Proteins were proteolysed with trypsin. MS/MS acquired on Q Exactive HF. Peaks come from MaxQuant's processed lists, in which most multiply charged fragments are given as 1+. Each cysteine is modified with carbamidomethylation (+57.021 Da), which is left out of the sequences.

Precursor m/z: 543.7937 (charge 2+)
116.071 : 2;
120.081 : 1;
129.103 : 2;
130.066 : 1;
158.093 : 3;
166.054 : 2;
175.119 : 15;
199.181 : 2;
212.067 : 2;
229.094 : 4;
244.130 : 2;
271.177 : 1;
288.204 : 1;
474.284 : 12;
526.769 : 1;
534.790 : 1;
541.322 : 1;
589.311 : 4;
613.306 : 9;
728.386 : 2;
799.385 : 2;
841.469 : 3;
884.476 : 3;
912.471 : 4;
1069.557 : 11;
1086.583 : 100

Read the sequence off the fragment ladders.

Precursor m/z = 543.7937, charge = 2+, neutral mass = 1085.573 Da.

For the y series, read from the C-terminus and start from water plus a proton (19.018):
y1 175.119: +156.101 = R
y2 288.204: +113.085 = L/I
y3 474.284: +186.080 = W
y4 589.311: +115.027 = D
Delta (MH+ - last y): 497.27 = an open gap

From a start of one proton (1.007), the b ions read from the N-terminal end:
b2 229.094: +228.087 = perhaps M + P, or N + N (order unknown)
b? 613.306: +384.212 = an open gap
b? 799.385: +186.079 = W
b? 912.471: +113.086 = L/I
Step from the final b ion to the whole peptide (MH+ - H2O): 156.10 = R

The complement of y 589.311 lies 269.18 from b 229.094: perhaps L/I + R (order unknown)

Result: (228.087 Da)(269.18 Da)DWLR, incomplete where a mass is shown. Any L could be I.

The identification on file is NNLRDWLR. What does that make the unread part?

- NN: calculated 228.086, observed 228.087
- LR: calculated 269.185, observed 269.18
Its calculated mass is 1085.573 Da, and the precursor gives 1085.573.

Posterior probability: 99%
Ions assigned: 158.093: y1-17, 175.119: y1, 212.067: b2-17, 229.094: b2, 271.177: y2-17, 288.204: y2, 474.284: y3, 534.790: precursor-18(2+), 589.311: y4, 613.306: b5, 728.386: y5-17, 799.385: b6, 841.469: y6-17, 884.476: a7, 912.471: b7, 1086.583: precursor